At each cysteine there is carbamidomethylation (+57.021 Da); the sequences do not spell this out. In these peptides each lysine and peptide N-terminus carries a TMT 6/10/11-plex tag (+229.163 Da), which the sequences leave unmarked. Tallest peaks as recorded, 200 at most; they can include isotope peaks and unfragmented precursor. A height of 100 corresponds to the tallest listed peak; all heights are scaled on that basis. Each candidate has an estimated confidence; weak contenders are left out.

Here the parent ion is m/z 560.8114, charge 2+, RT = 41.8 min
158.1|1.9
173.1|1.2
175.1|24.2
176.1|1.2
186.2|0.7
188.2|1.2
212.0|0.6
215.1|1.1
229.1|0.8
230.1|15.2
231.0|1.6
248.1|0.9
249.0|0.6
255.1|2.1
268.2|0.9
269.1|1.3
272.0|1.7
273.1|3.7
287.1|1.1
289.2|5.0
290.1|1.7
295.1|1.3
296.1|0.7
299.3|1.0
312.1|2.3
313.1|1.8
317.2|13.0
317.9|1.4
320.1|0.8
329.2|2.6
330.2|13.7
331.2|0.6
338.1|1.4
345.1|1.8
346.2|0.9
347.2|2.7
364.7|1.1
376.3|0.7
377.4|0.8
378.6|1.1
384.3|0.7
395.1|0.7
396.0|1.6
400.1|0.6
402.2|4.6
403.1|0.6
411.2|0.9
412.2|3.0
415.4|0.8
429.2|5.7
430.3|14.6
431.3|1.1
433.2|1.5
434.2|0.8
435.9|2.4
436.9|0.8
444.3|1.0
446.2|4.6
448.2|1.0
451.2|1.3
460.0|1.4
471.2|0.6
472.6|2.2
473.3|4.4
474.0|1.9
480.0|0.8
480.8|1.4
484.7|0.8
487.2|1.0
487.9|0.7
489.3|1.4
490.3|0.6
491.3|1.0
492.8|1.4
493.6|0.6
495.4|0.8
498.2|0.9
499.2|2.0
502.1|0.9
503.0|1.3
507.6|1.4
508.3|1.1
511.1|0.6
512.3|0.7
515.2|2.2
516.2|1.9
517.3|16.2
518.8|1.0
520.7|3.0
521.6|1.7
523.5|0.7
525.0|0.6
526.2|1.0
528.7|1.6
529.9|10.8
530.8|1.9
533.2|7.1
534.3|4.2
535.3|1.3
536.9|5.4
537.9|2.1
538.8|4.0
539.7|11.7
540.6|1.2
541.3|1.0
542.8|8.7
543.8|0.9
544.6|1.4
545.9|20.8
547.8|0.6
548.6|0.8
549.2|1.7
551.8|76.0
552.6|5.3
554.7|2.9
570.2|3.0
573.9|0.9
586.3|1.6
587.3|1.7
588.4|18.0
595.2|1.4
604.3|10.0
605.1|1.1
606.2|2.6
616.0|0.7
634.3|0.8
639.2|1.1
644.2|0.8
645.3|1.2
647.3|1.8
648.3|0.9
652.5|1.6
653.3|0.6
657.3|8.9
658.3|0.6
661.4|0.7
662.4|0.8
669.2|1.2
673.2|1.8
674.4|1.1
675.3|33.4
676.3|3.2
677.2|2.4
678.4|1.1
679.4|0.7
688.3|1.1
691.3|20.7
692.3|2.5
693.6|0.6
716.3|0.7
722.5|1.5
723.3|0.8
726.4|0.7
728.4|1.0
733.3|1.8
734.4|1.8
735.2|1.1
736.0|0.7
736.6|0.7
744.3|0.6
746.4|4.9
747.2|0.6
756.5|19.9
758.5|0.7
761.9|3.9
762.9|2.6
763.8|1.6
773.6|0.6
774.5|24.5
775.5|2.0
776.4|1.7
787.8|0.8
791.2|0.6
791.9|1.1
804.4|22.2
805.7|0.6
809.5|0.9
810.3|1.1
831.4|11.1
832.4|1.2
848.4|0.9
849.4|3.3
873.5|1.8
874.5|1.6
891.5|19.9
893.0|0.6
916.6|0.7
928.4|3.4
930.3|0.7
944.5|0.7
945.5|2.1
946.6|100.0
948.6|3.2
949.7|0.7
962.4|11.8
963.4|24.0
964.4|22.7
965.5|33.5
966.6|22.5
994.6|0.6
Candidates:
* SLSASVGDR 99%
Chemical formula: C43[13C]4H82N13[15N]O17 | Calculated mass: 1119.6087 Da | Error: -0.4 ppm | Matched intensity: 54% | Bonds covered: 8 of 8 | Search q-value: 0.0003 | Termini: one end was not made by the enzyme | Residues whose order the peaks leave open: none
Labelled peaks: y1 175.1 | y2-NH3 273.1 | a1 289.2 | b1 317.2 | y3-H2O 329.2 | y3-NH3 330.2 | y3 347.2 | a2 402.2 | b2-H2O 412.2 | y4-NH3 429.2 | b2 430.3 | b2 iso1 431.3 | y4 446.2 | y5-H2O 515.2 | b3 517.3 | y5 533.2 | prec-H2O²⁺ 551.8 | b4-H2O 570.2 | b4 588.4 | y6 604.3 | y6 iso1 605.1 | b5-H2O 657.3 | b5-H2O iso1 658.3 | b5 675.3 | b5 iso1 676.3 | y7 691.3 | y7 iso1 692.3 | b6-H2O 756.5 | b6 774.5 | b6 iso1 775.5 | y8 804.4 | b7 831.4 | b7 iso1 832.4 | b8-H2O 928.4 | b8 946.6

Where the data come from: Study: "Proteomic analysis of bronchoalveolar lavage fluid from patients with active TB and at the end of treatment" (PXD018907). Organism: Homo sapiens. The sample: material: bronchoalveolar lavage fluid supernatant; mixed groups: active TB pretreatment and end of treatment in one TMT set; extract: albumin and IgG depleted, C18 StageTip fractionated peptides; fraction: fraction 3. The digesting enzyme was trypsin. Instrument and fragmentation method: Orbitrap Fusion Lumos, CID. The fragment scans are low resolution (about ±0.5 m/z).